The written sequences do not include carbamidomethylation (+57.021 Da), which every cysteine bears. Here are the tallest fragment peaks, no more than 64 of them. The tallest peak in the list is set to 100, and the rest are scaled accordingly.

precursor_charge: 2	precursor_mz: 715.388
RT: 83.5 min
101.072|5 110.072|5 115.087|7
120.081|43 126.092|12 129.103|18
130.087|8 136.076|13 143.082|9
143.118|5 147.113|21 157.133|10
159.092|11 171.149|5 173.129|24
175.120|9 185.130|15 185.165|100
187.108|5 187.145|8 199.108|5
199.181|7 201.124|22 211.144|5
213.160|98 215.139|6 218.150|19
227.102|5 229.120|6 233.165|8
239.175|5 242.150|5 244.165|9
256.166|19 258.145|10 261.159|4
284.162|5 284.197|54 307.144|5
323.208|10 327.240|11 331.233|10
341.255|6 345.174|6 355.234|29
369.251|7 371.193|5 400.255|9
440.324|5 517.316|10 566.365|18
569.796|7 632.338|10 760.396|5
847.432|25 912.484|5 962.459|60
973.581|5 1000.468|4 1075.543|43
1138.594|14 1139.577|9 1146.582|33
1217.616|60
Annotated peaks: 147.113 = y1 +K | 218.150 = y2 +A | 331.233 = y3 +L | 517.316 = y4 +W | 632.338 = y5 +D | 760.396 = y6 +Q | 847.432 = y7 +S | 962.459 = y8 +D | 1075.543 = y9 +L | 1146.582 = y10 +A | 1217.616 = y11 +A | 213.160 = b2 +VL | 284.197 = b3 +A | 355.234 = b4 +A | 129.103 = y1-H2O | 130.087 = y1-NH3 | 201.124 = y2-NH3 | 185.165 = a2 | 327.240 = a4 | 115.087 = int. AA-CO | 143.082 = int. AA | 157.133 = int. LA-CO | 185.130 = int. LA | 229.120 = int. LD | 256.166 = int. LAA | 369.251 = int. LAAL | 371.193 = int. AALD | 101.072 = imm Q | 159.092 = imm W
Top hit: VLAALDSQDWLAK [secure, 99%]
Modified residues: none
Molecular formula: C65H104N16O20
Backbone bonds with an ion: 11 of 12
Protein match: Lipid droplet-associated hydrolase (WBGene00273341, A0A2A6C8I7)
Position in protein: 235-247
Protein's organism: Pristionchus pacificus
Observed mass: 1428.761 Da

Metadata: Species in the dataset: Caenorhabditis briggsae and Pristionchus pacificus. enzyme=trypsin. MS/MS on Q Exactive Plus, fragmentation by HCD.